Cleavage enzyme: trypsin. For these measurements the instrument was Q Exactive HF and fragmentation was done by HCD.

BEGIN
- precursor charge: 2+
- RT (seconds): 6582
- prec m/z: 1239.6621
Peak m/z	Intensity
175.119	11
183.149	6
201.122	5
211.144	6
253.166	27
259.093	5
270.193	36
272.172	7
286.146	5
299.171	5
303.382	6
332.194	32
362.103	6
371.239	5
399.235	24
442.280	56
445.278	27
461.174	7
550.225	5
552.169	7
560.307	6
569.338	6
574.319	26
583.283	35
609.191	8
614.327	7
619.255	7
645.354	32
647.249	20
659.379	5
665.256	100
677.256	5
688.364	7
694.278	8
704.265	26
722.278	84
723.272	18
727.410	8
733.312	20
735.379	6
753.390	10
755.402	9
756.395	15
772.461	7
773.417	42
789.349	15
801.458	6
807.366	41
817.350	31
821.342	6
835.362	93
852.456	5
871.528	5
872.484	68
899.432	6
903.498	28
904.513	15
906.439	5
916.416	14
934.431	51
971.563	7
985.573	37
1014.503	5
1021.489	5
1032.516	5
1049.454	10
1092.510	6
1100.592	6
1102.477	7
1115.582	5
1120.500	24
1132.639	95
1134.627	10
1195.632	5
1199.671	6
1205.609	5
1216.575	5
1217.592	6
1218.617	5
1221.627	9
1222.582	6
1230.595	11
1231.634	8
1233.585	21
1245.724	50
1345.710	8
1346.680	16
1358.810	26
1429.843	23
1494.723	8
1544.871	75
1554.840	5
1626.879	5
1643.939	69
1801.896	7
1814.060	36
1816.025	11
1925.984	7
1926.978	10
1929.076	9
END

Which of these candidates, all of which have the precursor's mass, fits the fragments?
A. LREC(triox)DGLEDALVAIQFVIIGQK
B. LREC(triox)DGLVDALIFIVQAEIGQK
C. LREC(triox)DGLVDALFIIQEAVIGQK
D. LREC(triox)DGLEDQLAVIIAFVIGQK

B - LREC(triox)DGLVDALIFIVQAEIGQK. How many b and y ions does each candidate match? 11 for A, 26 for B, 21 for C and 11 for D.

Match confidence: fairly confident
Matched peaks: {"253.166": "b2-NH3", "270.193": "b2", "299.171": "int VQA", "332.194": "y3", "371.239": "a3", "399.235": "b3", "445.278": "y4", "550.225": "b4", "574.319": "y5", "645.354": "y6", "647.249": "b5-H2O", "665.256": "b5", "704.265": "b6-H2O", "722.278": "b6", "755.402": "y7-H2O", "756.395": "y7-NH3", "773.417": "y7", "807.366": "a7", "817.350": "b7-H2O", "835.362": "b7", "872.484": "y8", "906.439": "a8", "916.416": "b8-H2O", "934.431": "b8", "985.573": "y9", "1049.454": "b9", "1102.477": "b10-H2O", "1120.500": "b10", "1132.639": "y10", "1233.585": "b11", "1245.724": "y11", "1346.680": "b12", "1358.810": "y12", "1429.843": "y13", "1544.871": "y14", "1643.939": "y15", "1814.060": "y17", "1929.076": "y18"}